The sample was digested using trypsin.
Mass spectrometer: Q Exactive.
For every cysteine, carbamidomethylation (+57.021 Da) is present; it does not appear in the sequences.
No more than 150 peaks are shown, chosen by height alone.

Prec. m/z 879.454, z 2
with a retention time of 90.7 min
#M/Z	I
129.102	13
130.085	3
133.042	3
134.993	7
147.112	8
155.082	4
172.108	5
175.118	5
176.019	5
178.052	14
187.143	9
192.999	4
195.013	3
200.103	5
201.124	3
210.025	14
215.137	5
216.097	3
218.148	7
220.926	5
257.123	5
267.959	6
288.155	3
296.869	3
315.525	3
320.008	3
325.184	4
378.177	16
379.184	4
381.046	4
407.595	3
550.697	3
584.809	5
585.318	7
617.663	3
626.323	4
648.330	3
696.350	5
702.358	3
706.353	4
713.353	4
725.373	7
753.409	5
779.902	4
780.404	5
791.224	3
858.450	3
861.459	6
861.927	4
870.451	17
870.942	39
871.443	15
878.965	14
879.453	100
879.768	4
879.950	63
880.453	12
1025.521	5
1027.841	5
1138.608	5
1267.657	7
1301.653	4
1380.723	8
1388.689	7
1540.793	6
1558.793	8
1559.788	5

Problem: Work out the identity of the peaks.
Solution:
147.11	y1+
218.15	y2+
378.18	y3+
706.35	y6+
1025.52	y8+
1138.61	y9+
1301.65	y10+
1388.69	y11+
1558.79	y13+
779.90	y13++
200.10	b2+
257.12	b3+
1267.66	b11+
1380.72	b12+
129.10	y1-H2O+
130.09	y1-NH3+
201.12	y2-NH3+
1540.79	y13-H2O+
172.11	a2+
870.45	parent-H2O++
870.94	parent-NH3++
879.45	parent++
216.10	int. SQ
133.04	C(cam) immonium
780.40	y13++ M+1
871.44	parent-NH3++ M+1
879.95	parent++ M+1
880.45	parent++ M+2
1559.79	y13+ M+1

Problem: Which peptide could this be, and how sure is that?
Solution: QAGLSYIRYSQICAK
Probability: 99%

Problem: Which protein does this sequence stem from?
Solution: ATP synthase subunit epsilon-like protein, mitochondrial (ATP5F1EP2, Q5VTU8, Homo sapiens), residues 7 to 21; number of other genes with the same peptide: 1.

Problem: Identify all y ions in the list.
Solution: y1, y2, y3, y6, y8, y9, y10, y11 and y13.

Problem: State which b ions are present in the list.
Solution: b2, b3, b11 and b12.